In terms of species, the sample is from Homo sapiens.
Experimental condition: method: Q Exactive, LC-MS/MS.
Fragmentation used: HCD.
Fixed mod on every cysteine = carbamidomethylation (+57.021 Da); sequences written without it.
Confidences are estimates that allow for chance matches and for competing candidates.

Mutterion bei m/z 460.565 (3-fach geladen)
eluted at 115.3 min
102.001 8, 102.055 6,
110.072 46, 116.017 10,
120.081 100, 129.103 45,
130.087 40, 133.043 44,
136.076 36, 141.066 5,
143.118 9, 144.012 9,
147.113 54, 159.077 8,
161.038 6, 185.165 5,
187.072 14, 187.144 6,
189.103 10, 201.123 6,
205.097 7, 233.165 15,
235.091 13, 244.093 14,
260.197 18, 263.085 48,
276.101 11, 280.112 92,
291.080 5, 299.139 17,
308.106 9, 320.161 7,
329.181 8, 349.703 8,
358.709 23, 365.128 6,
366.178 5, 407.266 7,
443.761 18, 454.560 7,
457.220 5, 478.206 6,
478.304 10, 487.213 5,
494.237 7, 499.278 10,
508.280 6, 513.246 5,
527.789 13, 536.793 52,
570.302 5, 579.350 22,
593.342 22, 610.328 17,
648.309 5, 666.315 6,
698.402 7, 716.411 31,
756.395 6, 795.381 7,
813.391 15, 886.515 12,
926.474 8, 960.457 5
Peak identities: 147.113 (y1 +K) | 260.197 (y2 +L) | 407.266 (y3 +F) | 478.304 (y4 +A) | 579.350 (y5 +T) | 716.411 (y6 +H) | 358.709 (y6++) | 886.515 (y8 +GI) | 443.761 (y8++) | 508.280 (y9++ +E) | 536.793 (y10++ +G) | 610.328 (y11++ +F) | 308.106 (b2 +CF) | 365.128 (b3 +G) | 487.213 (b9++) | 129.103 (y1-H2O) | 130.087 (y1-NH3) | 698.402 (y6-H2O) | 349.703 (y6-H2O++) | 499.278 (y9-H2O++) | 527.789 (y10-H2O++) | 478.206 (b9-H2O++) | 133.043 (a1) | 280.112 (a2) | 454.560 (p-H2O+++) | 159.077 (internal GE-CO) | 187.072 (internal GE) | 205.097 (internal FG) | 244.093 (internal GEG) | 320.161 (internal TAF) | 457.220 (internal HTAF) | 102.055 (immonium E) | 110.072 (immonium H) | 120.081 (immonium F)
Likeliest peptide: CFGEGIHTAFLK
P(correct): 0.99
PTMs: only the fixed ones
Calculated monoisotopic mass: 1378.6704 Da
Share of listed intensity explained: 70%
Bond coverage: 10 of 11
Protein match: Carbamoyl-phosphate synthase [ammonia], mitochondrial (CPS1, P31327)
Residues: 1337-1348
Organism: Homo sapiens
Stretches of unproven order: G5-I6